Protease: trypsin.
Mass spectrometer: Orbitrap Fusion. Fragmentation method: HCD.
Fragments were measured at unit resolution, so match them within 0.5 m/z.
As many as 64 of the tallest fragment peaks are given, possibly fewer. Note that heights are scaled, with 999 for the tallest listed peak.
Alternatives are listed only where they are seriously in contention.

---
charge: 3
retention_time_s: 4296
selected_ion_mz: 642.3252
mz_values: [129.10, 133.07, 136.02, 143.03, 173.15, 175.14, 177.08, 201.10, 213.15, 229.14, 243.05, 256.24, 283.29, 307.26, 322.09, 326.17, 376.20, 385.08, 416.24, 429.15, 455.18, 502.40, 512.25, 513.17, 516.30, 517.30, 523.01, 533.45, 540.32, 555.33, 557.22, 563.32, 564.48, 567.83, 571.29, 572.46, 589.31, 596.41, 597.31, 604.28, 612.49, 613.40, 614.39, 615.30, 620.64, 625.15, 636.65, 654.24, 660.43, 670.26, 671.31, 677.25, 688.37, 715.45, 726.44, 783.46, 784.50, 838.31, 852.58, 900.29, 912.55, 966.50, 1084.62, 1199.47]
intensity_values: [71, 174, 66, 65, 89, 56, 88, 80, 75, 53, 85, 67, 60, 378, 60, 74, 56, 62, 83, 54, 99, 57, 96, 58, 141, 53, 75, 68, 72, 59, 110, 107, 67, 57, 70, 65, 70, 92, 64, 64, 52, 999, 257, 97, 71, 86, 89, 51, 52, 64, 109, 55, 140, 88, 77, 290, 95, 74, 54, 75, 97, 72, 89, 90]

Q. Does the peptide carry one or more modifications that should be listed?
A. None to report.

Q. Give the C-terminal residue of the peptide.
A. Arginine, R.

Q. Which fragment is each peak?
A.
y1 175.14
y5²⁺ 307.26
b4 429.15
y4 516.30
y4 13C 517.30
b5-NH3 540.32
b5 557.22
y5-NH3 596.41
y5 613.40
y5 13C 614.39
precursor-H2O³⁺ 636.65
b6-H2O 670.26
b6-NH3 671.31
b6 688.37
y6 726.44
y7 783.46
y7 13C 784.50
b8 900.29
y8 912.55
b11 1199.47

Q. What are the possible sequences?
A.
- VSNQQMPDLEGLPPMLR (high, 99%)

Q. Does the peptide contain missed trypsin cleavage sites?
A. None.

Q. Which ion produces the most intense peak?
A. The ion observed at m/z 613.40 is y5. It represents the last 5 residues (PPMLR), charge 1+.

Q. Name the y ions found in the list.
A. y1, y4, y5, y6, y7 and y8.

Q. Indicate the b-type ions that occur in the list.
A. b4, b5, b6, b8 and b11.